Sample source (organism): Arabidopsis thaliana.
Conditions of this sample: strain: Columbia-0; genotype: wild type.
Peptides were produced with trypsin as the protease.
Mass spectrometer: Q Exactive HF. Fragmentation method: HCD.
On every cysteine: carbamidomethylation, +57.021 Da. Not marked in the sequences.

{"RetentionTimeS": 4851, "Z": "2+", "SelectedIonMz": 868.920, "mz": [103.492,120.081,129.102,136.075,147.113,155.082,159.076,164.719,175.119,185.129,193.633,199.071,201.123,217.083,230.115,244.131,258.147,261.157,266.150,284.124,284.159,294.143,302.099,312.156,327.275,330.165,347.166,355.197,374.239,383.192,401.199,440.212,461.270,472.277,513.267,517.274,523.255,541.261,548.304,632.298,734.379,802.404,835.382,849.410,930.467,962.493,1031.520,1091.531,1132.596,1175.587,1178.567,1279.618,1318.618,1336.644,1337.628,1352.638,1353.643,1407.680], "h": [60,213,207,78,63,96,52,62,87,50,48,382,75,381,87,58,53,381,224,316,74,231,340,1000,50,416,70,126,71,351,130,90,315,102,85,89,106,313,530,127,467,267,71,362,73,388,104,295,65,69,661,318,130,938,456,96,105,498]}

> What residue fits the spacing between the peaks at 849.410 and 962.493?
The spacing comes out at 113.083. That corresponds to leucine or isoleucine (L/I), residue mass 113.084.

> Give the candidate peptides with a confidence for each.
ESLAGTSELDWSSLNK (almost certain)

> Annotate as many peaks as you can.
129.102 y1-H2O
147.113 y1
159.076 int. GT
185.129 int. LA
199.071 b2-H2O
201.123 int. SL
217.083 b2
230.115 int. AGT
244.131 y2-NH3
261.157 y2
312.156 b3-H2O
330.165 b3
374.239 y3
383.192 b4-H2O
401.199 b4
440.212 b5-H2O
461.270 y4
541.261 b6-H2O
548.304 y5
734.379 y6
849.410 y7
962.493 y8
1091.531 y9
1178.567 y10
1279.618 y11
1318.618 y12-H2O
1336.644 y12
1407.680 y13

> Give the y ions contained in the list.
y1, y2, y3, y4, y5, y6, y7, y8, y9, y10, y11, y12 and y13.

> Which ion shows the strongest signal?
The peak at m/z 312.156 is b3-H2O: the first 3 residues (ESL), charge 1+ after loss of water.

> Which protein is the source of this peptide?
Protein CHROMATIN REMODELING 20 (ATRX, F4HW51), residues 278 to 293 (not unique: other genes encoding it, 2).

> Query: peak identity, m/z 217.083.
That's b2 at m/z 217.083, in other words the first 2 residues (ES), charge 1+.